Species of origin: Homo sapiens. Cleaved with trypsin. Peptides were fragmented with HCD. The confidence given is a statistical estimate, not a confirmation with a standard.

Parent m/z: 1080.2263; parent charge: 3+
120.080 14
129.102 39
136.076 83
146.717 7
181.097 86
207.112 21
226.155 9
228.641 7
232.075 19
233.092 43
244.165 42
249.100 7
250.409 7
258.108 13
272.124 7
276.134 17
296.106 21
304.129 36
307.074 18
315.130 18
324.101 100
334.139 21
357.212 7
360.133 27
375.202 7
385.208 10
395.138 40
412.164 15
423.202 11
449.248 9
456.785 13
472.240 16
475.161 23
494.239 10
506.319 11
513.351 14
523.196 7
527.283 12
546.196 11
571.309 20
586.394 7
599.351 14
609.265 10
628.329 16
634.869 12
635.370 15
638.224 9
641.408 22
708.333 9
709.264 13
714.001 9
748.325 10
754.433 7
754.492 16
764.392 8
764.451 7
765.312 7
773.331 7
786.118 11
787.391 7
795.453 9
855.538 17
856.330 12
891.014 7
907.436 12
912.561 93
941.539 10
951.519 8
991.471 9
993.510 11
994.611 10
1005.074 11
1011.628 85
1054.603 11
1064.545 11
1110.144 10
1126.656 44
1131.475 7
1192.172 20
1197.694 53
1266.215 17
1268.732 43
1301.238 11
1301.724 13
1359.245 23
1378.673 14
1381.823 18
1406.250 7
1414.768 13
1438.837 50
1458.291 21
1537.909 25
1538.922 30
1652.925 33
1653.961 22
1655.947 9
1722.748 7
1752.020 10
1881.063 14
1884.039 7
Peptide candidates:
1. YC[+57.0215]AQDAFFQVKEVDVGLAADVGTLQRLPK - 99%
Formula: C145H228N38O44S
Monoisotopic mass: 3237.6492 Da
Protein match: Delta(3,5)-Delta(2,4)-dienoyl-CoA isomerase, mitochondrial (ECH1, Q13011)
Location: 186-214
Organism: Homo sapiens
Neutral mass: 3237.657 Da
Stretches of unproven order: Y1-C2, F8-Q9, K11-V13, R26-L27, P28-K29
Interpreted peaks: 324.101 (b2), 912.561 (y8), 1011.628 (y9), 136.076 (Y immonium), 1197.694 (y11), 1438.837 (y14), 1126.656 (y10), 1268.732 (y12), 244.165 (y2), 395.138 (b3), 129.102 (y1-H2O), 1652.925 (y16), 1538.922 (y15 13C), 360.133 (int C[+57.0215]AQ), 1537.909 (y15), 475.161 (int C[+57.0215]AQD), 641.408 (y5), 334.139 (int DAF), 1458.291 (y27^2), 296.106 (a2), 1192.172 (y22^2), 232.075 (int C[+57.0215]A), 1381.823 (y13), 315.130 (int AQD), 276.134 (int FQ), 855.538 (y7), 472.240 (int KEVD), 754.492 (y6), 635.370 (y12^2 13C), 513.351 (y4), 120.080 (F immonium), 599.351 (y11^2), 709.264 (b6), 456.785 (y8^2), 258.108 (int AAD), 856.330 (b7), 634.869 (y12^2), 1054.603 (y20^2), 1005.074 (y19^2), 423.202 (int FFQ), 506.319 (y9^2), 494.239 (int AFFQ), 385.208 (int DVGL), 994.611 (y9-NH3), 226.155 (y2-H2O), 638.224 (b5), 357.212 (int VKE), 523.196 (b4), 375.202 (int FQV), 272.124 (int DVG)